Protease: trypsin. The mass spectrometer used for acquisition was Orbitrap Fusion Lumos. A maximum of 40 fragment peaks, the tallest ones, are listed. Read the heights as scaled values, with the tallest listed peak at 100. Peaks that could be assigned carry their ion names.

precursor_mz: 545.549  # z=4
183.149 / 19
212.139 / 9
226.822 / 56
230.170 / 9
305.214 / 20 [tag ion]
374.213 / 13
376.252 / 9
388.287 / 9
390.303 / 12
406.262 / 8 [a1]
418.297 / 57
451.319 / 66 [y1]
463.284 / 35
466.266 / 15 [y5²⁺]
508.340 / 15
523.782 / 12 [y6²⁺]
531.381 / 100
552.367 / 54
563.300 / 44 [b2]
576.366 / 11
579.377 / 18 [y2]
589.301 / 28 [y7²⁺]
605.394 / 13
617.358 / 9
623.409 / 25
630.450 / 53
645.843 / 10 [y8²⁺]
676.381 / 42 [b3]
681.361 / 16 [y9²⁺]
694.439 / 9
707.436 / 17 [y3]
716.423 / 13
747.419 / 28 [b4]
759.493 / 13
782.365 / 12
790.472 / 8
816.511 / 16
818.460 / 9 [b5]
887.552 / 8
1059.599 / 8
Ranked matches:
1) (tmtpro)-EELAAALMDSHQQK(tmtpro) (confidence 0.99)
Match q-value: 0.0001; Order taken from the database: E1-E2, S10-H11